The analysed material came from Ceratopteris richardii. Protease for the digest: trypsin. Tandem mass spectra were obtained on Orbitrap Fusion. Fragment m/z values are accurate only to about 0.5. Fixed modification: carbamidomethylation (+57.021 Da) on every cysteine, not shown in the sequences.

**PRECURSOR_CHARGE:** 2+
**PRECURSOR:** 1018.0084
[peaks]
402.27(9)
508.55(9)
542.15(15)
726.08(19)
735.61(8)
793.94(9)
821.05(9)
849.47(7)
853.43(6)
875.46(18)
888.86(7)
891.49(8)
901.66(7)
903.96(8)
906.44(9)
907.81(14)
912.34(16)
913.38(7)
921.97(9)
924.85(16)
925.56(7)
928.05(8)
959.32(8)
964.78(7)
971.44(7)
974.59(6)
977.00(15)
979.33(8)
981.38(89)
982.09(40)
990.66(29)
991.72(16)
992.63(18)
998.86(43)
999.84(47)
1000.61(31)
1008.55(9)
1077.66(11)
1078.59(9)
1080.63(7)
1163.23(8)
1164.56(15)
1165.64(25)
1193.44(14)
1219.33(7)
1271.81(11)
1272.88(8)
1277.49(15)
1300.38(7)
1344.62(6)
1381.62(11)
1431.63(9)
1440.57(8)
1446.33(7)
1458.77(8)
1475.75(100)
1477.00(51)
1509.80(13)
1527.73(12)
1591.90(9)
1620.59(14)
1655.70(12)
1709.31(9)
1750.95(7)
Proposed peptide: ESASGQPTLSDLNNIYGLR
Estimated confidence: 90%
Molecular formula: C86H139N25O32; Calculated monoisotopic mass: 2034.0018 Da; Error: +0.2 ppm; Share of listed intensity explained: 22%; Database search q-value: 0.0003; Observed mass: 2034.002 Da; Order not shown by the fragments: E1-Q6, P7-T8, D11-L12, N14-I15, Y16-R19
Labelled peaks:
- b6-H2O, 542.15
- y6, 735.61
- y7, 849.47
- b9-H2O, 853.43
- y9, 1077.66
- y9 13C, 1078.59
- y10, 1164.56
- y11, 1277.49
- b13, 1300.38
- y13-NH3, 1458.77
- y13, 1475.75
- b15-H2O, 1509.80
- b15, 1527.73